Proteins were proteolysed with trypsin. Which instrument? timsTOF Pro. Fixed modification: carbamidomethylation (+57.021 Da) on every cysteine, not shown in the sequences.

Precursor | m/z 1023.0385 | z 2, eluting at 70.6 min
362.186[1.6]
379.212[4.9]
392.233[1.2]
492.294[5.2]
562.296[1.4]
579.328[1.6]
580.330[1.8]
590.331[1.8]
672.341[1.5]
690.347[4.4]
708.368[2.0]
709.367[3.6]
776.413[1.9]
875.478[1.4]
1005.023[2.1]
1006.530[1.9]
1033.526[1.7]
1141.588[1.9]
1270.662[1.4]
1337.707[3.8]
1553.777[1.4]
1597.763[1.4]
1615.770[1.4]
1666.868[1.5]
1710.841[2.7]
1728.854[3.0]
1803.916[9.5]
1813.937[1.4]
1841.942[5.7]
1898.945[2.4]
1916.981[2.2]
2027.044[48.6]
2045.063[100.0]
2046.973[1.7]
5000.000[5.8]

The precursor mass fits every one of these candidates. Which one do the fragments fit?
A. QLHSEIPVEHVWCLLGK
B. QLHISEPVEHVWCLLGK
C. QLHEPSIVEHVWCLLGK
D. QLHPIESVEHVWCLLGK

B = QLHISEPVEHVWCLLGK. Matches among the b and y ions: 15 for A, 18 for B, 13 for C and 13 for D.

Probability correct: 99%
Fragment ions:
- 590.331: y5
- 776.413: y6
- 875.478: y7
- 1141.588: y9
- 1337.707: y11
- 1553.777: y13
- 1666.868: y14
- 1803.916: y15
- 1916.981: y16
- 379.212: b3
- 492.294: b4
- 579.328: b5
- 708.368: b6
- 1033.526: b9
- 1615.770: b13
- 1728.854: b14
- 1841.942: b15
- 1898.945: b16
- 362.186: b3-NH3
- 562.296: b5-NH3
- 690.347: b6-H2O
- 1597.763: b13-H2O
- 1710.841: b14-H2O
- 1813.937: a15
- 2045.063: p